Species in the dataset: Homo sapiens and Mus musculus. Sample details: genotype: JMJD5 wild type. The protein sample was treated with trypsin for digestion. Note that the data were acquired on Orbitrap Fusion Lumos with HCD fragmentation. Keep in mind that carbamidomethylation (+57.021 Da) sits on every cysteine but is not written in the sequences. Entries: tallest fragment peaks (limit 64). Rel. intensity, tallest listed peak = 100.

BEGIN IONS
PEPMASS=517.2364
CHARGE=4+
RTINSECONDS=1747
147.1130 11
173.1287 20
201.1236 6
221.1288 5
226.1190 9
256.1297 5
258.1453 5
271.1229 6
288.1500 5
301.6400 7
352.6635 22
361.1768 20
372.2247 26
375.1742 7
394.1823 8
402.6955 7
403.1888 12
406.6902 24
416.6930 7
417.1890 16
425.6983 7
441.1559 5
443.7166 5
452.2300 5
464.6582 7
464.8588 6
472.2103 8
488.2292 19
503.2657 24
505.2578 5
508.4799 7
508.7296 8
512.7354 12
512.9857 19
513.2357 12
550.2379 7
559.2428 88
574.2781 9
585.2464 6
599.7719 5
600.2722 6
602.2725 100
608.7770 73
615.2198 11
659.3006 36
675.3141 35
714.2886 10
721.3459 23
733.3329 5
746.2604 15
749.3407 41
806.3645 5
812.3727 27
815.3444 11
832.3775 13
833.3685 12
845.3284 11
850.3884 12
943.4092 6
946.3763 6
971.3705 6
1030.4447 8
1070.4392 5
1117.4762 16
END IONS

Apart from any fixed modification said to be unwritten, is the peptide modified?
No, there is none to report.

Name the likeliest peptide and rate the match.
MREANFTVSSMHGDMPQK (secure, 99%)

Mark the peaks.
602.2725 is b5 | 559.2428 is y10++ | 608.7770 is y11++ | 749.3407 is b6 | 659.3006 is y12++ | 675.3141 is y6 | 812.3727 is y7 | 372.2247 is y3 | 503.2657 is y4 | 406.6902 is y7++ | 721.3459 is a6 | 173.1287 is TV-CO internal | 512.9857 is parent-NH3++++ | 488.2292 is b4 | 1117.4762 is y10 | 417.1890 is b3 | 832.3775 is b7-H2O | 850.3884 is b7 | 513.2357 is parent-NH3++++ M+1 | 833.3685 is b7-NH3 | 512.7354 is parent-H2O++++ | 147.1130 is y1 | 226.1190 is PQ internal | 574.2781 is a5 | 1030.4447 is y9 | 472.2103 is y8++ | 301.6400 is b5++ | 416.6930 is b7-H2O++ | 550.2379 is y10-H2O++ | 375.1742 is b6++ | 425.6983 is b7++ | 201.1236 is TV internal | 585.2464 is b5-NH3 | 600.2722 is y11-H2O++ M+1 | 943.4092 is y8 | 271.1229 is b2-NH3 | 599.7719 is y11-H2O++ | 288.1500 is b2 | 441.1559 is MHGD internal | 258.1453 is y2-NH3